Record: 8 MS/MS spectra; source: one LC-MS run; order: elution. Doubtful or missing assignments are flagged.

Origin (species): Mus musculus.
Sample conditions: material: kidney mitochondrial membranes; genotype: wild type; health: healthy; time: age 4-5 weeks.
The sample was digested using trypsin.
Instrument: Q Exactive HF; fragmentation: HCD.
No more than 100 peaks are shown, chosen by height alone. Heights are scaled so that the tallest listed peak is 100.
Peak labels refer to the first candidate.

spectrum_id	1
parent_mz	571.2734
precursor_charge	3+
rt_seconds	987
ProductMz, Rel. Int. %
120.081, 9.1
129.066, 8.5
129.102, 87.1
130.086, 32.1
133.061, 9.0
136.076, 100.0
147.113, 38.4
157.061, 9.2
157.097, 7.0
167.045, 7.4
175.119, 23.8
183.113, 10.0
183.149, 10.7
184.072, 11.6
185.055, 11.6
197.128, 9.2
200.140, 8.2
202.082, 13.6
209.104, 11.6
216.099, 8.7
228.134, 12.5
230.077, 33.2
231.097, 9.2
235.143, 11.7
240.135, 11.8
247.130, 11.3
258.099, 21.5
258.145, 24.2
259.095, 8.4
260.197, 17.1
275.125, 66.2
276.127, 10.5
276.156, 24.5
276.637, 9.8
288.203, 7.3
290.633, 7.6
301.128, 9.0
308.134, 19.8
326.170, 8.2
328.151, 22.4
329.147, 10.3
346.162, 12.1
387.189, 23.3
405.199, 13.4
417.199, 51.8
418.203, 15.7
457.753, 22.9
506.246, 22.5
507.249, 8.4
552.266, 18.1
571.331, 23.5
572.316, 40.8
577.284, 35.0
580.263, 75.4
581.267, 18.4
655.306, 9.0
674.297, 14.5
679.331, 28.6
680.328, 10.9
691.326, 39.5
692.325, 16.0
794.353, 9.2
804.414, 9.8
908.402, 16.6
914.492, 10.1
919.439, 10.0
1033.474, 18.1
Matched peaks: 147.113 (y(1)), 276.156 (y(2)), 405.199 (y(3)), 506.246 (y(4)), 577.284 (y(5)), 691.326 (y(6)), 804.414 (y(7)), 919.439 (y(8)), 1033.474 (y(9)), 275.125 (b(2)), 346.162 (b(3)), 417.199 (b(4)), 209.104 (b(4)++), 580.263 (b(5)), 290.633 (b(5)++), 679.331 (b(6)), 908.402 (b(8)), 129.102 (y(1)-H2O), 130.086 (y(1)-NH3), 258.145 (y(2)-H2O), 387.189 (y(3)-H2O), 674.297 (y(6)-NH3), 328.151 (b(3)-H2O), 247.130 (a(2)), 552.266 (a(5)), 200.140 (internal-LN-CO), 202.082 (internal-NN[Deamidated]-CO), 228.134 (internal-LN), 230.077 (internal-NN[Deamidated]), 231.097 (internal-TE), 259.095 (internal-EE), 329.147 (internal-VNN[Deamidated]), 136.076 (imm Y), 276.127 (b(2) iso1), 418.203 (b(4) iso1), 507.249 (y(4) iso1), 581.267 (b(5) iso1), 680.328 (b(6) iso1), 692.325 (y(6) iso1)
Assignment: HHAAYVNN[Deamidated]LNATEEK (more likely than not); HHAAYVN[Deamidated]NLNATEEK (less likely)
Localization is not certain.

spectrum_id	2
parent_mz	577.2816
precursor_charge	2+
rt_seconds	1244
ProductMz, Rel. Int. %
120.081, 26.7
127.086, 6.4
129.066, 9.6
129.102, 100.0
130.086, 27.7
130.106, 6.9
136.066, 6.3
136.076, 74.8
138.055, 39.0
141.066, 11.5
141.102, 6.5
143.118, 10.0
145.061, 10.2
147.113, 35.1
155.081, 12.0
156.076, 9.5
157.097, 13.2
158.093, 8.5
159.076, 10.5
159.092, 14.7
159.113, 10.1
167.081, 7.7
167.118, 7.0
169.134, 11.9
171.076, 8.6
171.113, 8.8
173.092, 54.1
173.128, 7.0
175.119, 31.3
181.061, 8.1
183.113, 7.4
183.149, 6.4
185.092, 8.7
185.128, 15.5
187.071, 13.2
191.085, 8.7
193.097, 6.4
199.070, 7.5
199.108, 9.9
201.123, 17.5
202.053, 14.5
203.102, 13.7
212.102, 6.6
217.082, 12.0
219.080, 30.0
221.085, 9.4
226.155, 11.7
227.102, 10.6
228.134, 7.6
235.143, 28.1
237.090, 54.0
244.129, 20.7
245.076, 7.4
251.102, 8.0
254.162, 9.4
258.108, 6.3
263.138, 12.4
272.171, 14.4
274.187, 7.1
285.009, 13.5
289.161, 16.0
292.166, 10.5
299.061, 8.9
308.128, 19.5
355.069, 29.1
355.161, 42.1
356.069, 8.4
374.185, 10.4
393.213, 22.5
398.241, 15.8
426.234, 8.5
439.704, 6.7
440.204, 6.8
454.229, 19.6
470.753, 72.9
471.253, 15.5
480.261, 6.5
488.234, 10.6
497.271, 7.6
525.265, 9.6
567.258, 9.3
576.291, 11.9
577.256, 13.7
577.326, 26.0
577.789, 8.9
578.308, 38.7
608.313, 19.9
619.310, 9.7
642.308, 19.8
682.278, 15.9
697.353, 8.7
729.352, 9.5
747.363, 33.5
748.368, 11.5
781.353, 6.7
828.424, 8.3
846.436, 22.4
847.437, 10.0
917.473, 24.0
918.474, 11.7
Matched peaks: 237.090 (y(2)), 308.128 (y(3)), 292.166 (b(2)), 393.213 (b(3)), 619.310 (b(5)), 747.363 (b(6)), 374.185 (b(6)++), 846.436 (b(7)), 917.473 (b(8)), 173.092 (y(2)-CH4SO), 219.080 (y(2)-H2O), 244.129 (y(3)-CH4SO), 471.253 (y(5)-CH4SO), 697.353 (y(7)-CH4SO), 729.352 (b(6)-H2O), 828.424 (b(7)-H2O), 136.076 (imm Y), 748.368 (b(6) iso1), 847.437 (b(7) iso1), 918.474 (b(8) iso1)
Assignment: KYTPEQVAM[Oxidation]A (almost certain)
Backbone bonds with an ion: 6 of 9
Termini: one end was not made by the enzyme

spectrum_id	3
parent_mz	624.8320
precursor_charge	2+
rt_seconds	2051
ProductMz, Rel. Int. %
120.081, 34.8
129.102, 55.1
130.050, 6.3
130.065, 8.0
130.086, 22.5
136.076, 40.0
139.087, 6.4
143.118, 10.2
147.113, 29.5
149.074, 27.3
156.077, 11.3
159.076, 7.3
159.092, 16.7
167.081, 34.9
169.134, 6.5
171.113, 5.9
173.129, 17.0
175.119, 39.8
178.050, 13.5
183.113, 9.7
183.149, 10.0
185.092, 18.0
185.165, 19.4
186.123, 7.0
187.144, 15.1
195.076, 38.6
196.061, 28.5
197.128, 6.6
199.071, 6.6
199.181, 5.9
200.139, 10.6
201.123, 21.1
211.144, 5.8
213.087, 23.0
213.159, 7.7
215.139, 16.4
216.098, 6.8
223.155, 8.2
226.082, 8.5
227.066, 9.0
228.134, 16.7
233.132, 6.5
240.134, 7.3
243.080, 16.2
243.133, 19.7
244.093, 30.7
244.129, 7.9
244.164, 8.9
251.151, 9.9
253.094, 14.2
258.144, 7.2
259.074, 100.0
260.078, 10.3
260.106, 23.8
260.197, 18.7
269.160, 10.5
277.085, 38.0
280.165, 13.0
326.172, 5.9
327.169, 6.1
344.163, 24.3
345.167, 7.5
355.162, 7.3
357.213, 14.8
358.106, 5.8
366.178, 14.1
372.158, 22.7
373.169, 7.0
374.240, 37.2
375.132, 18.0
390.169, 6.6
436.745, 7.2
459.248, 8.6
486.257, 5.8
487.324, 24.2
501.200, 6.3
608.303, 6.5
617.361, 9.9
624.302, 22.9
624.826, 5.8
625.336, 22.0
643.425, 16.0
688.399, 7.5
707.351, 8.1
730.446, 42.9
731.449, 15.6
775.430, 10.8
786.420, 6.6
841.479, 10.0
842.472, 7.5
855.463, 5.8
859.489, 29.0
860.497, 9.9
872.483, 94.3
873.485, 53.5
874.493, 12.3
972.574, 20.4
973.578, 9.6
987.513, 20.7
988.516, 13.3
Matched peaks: 147.113 (y(1)), 260.197 (y(2)), 374.240 (y(3)), 487.324 (y(4)), 730.446 (y(7)), 859.489 (y(8)), 972.574 (y(9)), 277.085 (b(2)), 390.169 (b(3)), 129.102 (y(1)-H2O), 130.086 (y(1)-NH3), 357.213 (y(3)-NH3), 841.479 (y(8)-H2O), 213.087 (b(2)-CH4SO), 259.074 (b(2)-H2O), 326.172 (b(3)-CH4SO), 372.158 (b(3)-H2O), 501.200 (b(4)-H2O), 624.826 (precursor++), 244.129 (internal-SGV), 373.169 (internal-ESGV), 260.078 (b(2)-H2O iso1), 731.449 (y(7) iso1), 860.497 (y(8) iso1), 973.578 (y(9) iso1)
Assignment: EM[Oxidation]IESGVINLK (almost certain)
Backbone bonds with an ion: 7 of 10
Termini: one end was not made by the enzyme

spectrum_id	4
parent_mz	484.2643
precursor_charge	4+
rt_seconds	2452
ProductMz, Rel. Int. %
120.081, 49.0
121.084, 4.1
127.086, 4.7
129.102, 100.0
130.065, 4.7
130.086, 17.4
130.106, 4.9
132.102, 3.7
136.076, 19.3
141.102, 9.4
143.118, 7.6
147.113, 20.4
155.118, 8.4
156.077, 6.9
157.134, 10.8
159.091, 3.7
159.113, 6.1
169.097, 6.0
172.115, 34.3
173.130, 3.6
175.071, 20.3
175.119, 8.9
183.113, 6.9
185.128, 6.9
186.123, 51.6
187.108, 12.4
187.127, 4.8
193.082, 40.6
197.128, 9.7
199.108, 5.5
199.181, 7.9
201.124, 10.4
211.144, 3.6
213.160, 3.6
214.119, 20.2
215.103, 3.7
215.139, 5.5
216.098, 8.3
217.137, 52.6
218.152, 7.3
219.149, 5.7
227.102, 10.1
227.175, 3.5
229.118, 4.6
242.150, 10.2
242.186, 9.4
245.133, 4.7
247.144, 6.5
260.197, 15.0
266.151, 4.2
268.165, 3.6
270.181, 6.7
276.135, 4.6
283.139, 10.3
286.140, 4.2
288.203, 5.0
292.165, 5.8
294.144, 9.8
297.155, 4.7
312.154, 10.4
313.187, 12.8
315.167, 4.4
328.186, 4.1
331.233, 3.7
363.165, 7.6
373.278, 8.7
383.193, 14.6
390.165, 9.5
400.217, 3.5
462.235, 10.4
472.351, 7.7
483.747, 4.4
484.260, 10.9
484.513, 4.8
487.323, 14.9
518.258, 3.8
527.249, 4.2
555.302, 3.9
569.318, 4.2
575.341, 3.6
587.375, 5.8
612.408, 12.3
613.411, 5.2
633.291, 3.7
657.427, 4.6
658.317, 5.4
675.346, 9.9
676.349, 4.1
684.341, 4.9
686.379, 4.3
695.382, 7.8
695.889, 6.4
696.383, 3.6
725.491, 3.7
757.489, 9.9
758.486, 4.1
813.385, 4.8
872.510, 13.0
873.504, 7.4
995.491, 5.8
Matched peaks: 147.113 (y(1)), 260.197 (y(2)), 373.278 (y(3)), 472.351 (y(4)), 587.375 (y(5)), 757.489 (y(7)), 872.510 (y(8)), 695.382 (y(12)++), 245.133 (b(2)), 129.102 (y(1)-H2O), 130.086 (y(1)-NH3), 242.186 (y(2)-H2O), 686.379 (y(12)-H2O++), 217.137 (a(2)), 484.260 (precursor++++), 136.076 (imm Y), 130.106 (y(1)-H2O iso1), 484.513 (precursor++++ iso1), 695.889 (y(12)++ iso1), 758.486 (y(7) iso1)
Assignment: MIDGKPEYKN[Deamidated]GLDVLLK (almost certain)
Backbone bonds with an ion: 9 of 16

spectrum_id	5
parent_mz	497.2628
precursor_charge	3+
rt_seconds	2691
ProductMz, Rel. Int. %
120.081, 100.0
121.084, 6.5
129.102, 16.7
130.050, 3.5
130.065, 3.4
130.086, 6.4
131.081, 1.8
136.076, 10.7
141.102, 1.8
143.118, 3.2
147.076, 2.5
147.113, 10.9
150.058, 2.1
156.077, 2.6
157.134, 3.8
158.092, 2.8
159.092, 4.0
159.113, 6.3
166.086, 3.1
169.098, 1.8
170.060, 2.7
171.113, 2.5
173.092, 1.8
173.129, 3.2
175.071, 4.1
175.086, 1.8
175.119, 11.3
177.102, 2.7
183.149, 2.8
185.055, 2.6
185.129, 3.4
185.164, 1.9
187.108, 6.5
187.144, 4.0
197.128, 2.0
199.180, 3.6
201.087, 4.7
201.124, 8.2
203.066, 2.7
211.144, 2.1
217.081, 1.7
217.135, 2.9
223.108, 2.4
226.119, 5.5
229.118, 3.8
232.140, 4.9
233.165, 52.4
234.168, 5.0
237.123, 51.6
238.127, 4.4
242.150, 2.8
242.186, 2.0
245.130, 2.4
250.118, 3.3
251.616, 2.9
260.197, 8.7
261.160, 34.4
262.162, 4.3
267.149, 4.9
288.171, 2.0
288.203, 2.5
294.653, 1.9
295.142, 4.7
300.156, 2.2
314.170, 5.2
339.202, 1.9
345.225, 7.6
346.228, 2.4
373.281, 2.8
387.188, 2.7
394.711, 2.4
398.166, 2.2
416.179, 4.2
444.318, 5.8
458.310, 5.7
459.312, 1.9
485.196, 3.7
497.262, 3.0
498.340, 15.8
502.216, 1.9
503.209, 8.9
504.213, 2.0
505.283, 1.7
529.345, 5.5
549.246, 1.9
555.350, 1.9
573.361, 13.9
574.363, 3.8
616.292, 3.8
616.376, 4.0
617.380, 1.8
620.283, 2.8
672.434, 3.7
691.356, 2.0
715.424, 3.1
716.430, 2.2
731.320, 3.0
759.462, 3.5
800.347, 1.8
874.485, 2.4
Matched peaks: 147.113 (y(1)), 260.197 (y(2)), 373.281 (y(3)), 187.144 (y(3)++), 444.318 (y(4)), 573.361 (y(5)), 672.434 (y(6)), 759.462 (y(7)), 874.485 (y(8)), 416.179 (b(4)), 503.209 (b(5)), 616.292 (b(6)), 731.320 (b(7)), 129.102 (y(1)-H2O), 130.086 (y(1)-NH3), 242.186 (y(2)-H2O), 555.350 (y(5)-H2O), 226.119 (b(2)-H2O), 398.166 (b(4)-H2O), 485.196 (b(5)-H2O), 800.347 (b(8)-H2O), 497.262 (precursor+++), 504.213 (b(5) iso1), 574.363 (y(5) iso1)
Assignment: DKGDSLDSVEALIK (almost certain)
Backbone bonds with an ion: 10 of 13
Termini: one end was not made by the enzyme

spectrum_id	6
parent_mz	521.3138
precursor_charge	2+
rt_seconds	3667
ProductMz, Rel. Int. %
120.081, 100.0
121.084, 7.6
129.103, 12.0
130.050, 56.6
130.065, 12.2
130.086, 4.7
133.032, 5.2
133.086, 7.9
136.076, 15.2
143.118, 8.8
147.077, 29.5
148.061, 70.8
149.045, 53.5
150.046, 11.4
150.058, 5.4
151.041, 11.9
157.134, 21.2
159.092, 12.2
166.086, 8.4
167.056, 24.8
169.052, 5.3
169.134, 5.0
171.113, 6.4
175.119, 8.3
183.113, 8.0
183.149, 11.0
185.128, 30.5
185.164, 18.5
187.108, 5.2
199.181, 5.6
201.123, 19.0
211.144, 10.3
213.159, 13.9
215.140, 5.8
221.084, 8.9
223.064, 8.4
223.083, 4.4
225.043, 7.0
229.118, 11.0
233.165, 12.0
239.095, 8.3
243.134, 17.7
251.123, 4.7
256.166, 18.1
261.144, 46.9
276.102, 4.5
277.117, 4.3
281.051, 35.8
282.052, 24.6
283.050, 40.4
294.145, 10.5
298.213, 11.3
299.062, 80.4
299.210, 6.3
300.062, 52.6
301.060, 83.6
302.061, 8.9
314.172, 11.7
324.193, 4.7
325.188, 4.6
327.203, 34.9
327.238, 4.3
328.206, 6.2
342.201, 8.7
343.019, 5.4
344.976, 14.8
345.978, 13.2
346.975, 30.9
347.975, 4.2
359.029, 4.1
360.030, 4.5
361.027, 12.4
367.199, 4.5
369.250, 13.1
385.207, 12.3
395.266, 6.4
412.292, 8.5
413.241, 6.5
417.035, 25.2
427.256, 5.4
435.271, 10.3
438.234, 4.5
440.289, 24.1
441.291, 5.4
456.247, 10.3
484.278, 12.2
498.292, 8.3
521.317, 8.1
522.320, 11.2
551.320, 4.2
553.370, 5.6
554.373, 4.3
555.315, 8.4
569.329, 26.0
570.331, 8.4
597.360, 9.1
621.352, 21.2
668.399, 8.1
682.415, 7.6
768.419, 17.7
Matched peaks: 148.061 (y(1)), 261.144 (y(2)), 185.128 (b(2)), 298.213 (b(3)), 369.250 (b(4)), 440.289 (b(5)), 553.370 (b(6)), 682.415 (b(7)), 130.050 (y(1)-H2O), 243.134 (y(2)-H2O), 342.201 (y(3)-H2O), 157.134 (a(2)), 412.292 (a(5)), 521.317 (precursor++), 256.166 (internal-AIA), 314.172 (internal-ALE), 327.203 (internal-AIAA), 385.207 (internal-AALE), 413.241 (internal-ALEV), 328.206 (internal-AIAA iso1), 441.291 (b(5) iso1), 554.373 (b(6) iso1)
Assignment: IAIAALEVLE (almost certain)
Backbone bonds with an ion: 8 of 9
Termini: one end was not made by the enzyme

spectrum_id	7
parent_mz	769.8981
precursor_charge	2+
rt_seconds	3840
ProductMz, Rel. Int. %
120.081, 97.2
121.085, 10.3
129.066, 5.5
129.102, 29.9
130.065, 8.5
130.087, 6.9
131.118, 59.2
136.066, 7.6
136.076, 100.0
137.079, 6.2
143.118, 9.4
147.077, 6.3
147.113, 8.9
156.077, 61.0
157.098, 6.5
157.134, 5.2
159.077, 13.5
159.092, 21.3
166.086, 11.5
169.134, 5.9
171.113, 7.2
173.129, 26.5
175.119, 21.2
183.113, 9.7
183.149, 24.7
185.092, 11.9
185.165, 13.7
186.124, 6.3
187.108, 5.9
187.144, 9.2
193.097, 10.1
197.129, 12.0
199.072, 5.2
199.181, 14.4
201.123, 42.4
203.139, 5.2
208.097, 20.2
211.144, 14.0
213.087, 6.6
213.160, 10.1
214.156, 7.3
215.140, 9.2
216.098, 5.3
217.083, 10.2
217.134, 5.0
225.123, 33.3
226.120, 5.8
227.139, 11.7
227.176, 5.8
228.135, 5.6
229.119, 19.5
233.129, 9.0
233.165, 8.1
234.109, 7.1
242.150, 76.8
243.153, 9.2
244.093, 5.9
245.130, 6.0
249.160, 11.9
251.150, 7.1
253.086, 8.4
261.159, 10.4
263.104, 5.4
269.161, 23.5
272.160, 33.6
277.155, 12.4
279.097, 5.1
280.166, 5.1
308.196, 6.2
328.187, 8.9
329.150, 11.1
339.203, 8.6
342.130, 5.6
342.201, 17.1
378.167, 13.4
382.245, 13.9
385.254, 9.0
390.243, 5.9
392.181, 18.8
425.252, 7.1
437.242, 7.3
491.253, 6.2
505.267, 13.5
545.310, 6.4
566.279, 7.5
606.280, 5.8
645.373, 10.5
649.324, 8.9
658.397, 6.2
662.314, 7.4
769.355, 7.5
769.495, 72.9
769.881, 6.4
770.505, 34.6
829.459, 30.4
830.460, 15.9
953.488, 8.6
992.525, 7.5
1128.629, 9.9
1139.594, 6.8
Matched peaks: 156.077 (y(1)), 269.161 (y(2)), 382.245 (y(3)), 545.310 (y(4)), 658.397 (y(5)), 649.324 (y(10)++), 242.150 (b(2)), 251.150 (y(2)-H2O), 225.123 (b(2)-NH3), 214.156 (a(2)), 328.187 (internal-VDL), 378.167 (internal-DYV), 392.181 (internal-DLY), 491.253 (internal-YVDL), 505.267 (internal-DLYL), 120.081 (imm F), 136.076 (imm Y), 121.085 (imm F iso1), 137.079 (imm Y iso1), 243.153 (b(2) iso1)
Assignment: LQFDYVDLYLIH (almost certain)
Backbone bonds with an ion: 6 of 11
Termini: one end was not made by the enzyme

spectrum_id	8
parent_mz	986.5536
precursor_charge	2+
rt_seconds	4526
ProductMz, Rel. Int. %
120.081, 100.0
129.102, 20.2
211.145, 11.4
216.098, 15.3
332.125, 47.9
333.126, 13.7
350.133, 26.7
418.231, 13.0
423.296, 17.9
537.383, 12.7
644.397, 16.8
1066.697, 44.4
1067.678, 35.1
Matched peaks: 418.231 (y(4)), 644.397 (y(6)), 1066.697 (y(10)), 350.133 (b(3)), 129.102 (y(1)-H2O), 332.125 (b(3)-H2O), 211.145 (internal-PL), 216.098 (internal-TN), 423.296 (internal-VPLL), 120.081 (imm F), 333.126 (b(3)-H2O iso1)
Assignment: DSFLETNVPLLVLIEAAK (about even)